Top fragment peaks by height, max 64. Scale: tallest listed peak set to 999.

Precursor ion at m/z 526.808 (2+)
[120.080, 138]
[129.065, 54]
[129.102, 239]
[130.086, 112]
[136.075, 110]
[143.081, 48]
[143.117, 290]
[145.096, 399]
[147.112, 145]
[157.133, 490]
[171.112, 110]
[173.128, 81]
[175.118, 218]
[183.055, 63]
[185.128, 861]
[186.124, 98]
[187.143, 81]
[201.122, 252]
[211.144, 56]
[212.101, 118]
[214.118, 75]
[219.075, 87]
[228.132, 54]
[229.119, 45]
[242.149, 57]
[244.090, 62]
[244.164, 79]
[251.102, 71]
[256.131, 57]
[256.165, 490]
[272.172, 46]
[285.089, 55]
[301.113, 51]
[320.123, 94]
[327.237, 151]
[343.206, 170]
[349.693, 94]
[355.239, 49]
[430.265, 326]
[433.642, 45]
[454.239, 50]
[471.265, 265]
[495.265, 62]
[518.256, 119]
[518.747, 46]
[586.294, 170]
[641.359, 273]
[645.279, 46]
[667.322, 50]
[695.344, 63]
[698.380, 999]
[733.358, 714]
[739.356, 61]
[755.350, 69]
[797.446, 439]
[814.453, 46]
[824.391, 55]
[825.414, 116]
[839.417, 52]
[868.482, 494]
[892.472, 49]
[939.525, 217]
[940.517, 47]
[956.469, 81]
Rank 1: LAAVGPNPSVK
Assignment confidence: secure
Mods: none; Source protein: GTF3C1 extended winged-helix domain-containing protein (tftc-1, U4PBT1); Location: 620-630; Organism: Caenorhabditis elegans
Identified fragments: 129.102 y1-H2O; 130.086 y1-NH3; 143.081 int. AA; 143.117 int. AV-CO; 147.112 y1; 157.133 a2; 171.112 int. AV; 185.128 b2; 212.101 int. PN; 228.132 int. AVG; 242.149 int. AAV; 256.165 b3; 349.693 y7++; 430.265 y4; 641.359 y6; 698.380 y7; 797.446 y8; 868.482 y9; 939.525 y10

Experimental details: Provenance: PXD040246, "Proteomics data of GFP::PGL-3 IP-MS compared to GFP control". The origin of the sample is Caenorhabditis elegans. Experimental condition: material: embryos; treatment: heat stress (26 °C); extract: GFP-Trap immunoprecipitation. Digestion enzyme: trypsin. Instrument used: Orbitrap Exploris 480. Fragmentation used: HCD.